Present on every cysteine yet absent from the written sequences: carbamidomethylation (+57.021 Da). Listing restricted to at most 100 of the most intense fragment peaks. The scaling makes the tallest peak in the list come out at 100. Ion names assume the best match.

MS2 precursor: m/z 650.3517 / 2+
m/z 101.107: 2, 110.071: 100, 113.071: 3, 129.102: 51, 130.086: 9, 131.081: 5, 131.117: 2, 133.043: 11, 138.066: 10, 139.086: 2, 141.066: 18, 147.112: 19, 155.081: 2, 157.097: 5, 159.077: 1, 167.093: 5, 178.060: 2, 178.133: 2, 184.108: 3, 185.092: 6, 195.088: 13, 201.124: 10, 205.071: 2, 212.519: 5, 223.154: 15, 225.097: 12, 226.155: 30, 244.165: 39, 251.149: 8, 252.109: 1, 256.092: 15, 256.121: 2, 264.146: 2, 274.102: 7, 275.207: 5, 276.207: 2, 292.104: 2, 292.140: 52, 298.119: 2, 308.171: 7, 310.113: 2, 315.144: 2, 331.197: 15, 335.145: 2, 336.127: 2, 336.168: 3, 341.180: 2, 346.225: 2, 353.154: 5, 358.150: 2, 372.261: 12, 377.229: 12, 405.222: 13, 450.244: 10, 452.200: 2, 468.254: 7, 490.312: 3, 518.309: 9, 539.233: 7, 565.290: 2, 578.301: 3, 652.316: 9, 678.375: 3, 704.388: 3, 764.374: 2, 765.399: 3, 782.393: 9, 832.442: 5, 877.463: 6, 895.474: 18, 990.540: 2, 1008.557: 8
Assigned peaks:
m/z 101.107: immonium K
m/z 110.071: immonium H
m/z 129.102: y1-H2O
m/z 130.086: y1-NH3
m/z 147.112: y1
m/z 155.081: b2
m/z 157.097: SP-CO internal
m/z 167.093: GH-CO internal
m/z 185.092: SP internal
m/z 195.088: GH internal
m/z 223.154: HI-CO internal
m/z 225.097: HS internal
m/z 226.155: y2-H2O
m/z 244.165: y2
m/z 251.149: HI internal
m/z 264.146: a3
m/z 292.140: b3
m/z 308.171: GHI internal
m/z 315.144: WQ internal
m/z 331.197: y3
m/z 335.145: QHS-H2O internal
m/z 353.154: QHS internal
m/z 377.229: a4
m/z 405.222: b4
m/z 450.244: y4-H2O
m/z 452.200: WQH internal
m/z 468.254: y4
m/z 490.312: a5
m/z 518.309: b5
m/z 539.233: WQHS internal
m/z 565.290: LWQH internal
m/z 578.301: y5-H2O
m/z 704.388: b6
m/z 764.374: y6-H2O
m/z 782.393: y6
m/z 832.442: b7
m/z 877.463: y7-H2O
m/z 895.474: y7
m/z 990.540: y8-H2O
m/z 1008.557: y8
Putative peptide: PGHILWQHSPK, probability 0.99
Modifications: none | Formula: C61H90N18O14 | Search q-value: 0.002 | From protein: Methanol dehydrogenase (Cytochrome) large subunit apoprotein (SAMN04488557_2193, A0A1I7NHC5) | Neutral mass: 1298.689 Da | Termini: one end was not made by the enzyme

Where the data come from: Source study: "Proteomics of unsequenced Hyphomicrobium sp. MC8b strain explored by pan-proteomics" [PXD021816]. Taxon: Hyphomicrobium sp. MC8b. Sample conditions: strain: MC8b; material: cells; medium: mineral minimal medium; time: exponential phase; genome: PRJEB40967. Digestion was done with trypsin. The spectra were recorded on Q Exactive HF.